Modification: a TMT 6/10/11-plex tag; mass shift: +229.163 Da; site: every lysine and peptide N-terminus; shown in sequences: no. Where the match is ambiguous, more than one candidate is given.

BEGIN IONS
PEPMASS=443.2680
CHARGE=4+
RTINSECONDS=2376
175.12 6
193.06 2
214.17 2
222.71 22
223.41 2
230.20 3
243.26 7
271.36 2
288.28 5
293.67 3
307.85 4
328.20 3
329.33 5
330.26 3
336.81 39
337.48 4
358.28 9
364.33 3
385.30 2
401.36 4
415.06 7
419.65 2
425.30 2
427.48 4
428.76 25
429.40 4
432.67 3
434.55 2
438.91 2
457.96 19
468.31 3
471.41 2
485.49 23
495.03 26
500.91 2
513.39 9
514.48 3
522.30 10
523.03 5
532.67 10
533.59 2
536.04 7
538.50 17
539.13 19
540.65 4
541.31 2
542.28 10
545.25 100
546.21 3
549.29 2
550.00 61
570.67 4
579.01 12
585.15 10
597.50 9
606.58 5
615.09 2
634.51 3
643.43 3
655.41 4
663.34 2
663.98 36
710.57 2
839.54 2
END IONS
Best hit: VRELELELDRLR
Estimated confidence: very strong, 99%
Close rivals: none close
Formula: C74[13C]4H137N22[15N]O23 | Precursor error: +3.8 ppm | Matched intensity: 54% | Bonds covered: 11 of 11 | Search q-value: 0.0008 | Organism: Homo sapiens | Order taken from the database: none
Matched peaks: 175.12 is y1, 288.28 is y2, 222.71 is y3++, 336.81 is y5++, 401.36 is y6++, 457.96 is y7++, 522.30 is y8++, 579.01 is y9++, 643.43 is y10++, 329.33 is b1, 428.76 is b5++, 550.00 is b7++, 606.58 is b8++, 663.98 is b9++, 495.03 is b10+++, 542.28 is y4-NH3, 513.39 is y8-H2O++, 485.49 is b2 or b6++, 597.50 is b3-NH3 or b8-H2O++

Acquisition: The origin of the sample is Homo sapiens. Proteins were cut into peptides with trypsin. Mass spectrometer: Orbitrap Fusion Lumos. Fragmentation method: CID. The fragment scans are low resolution (about ±0.5 m/z).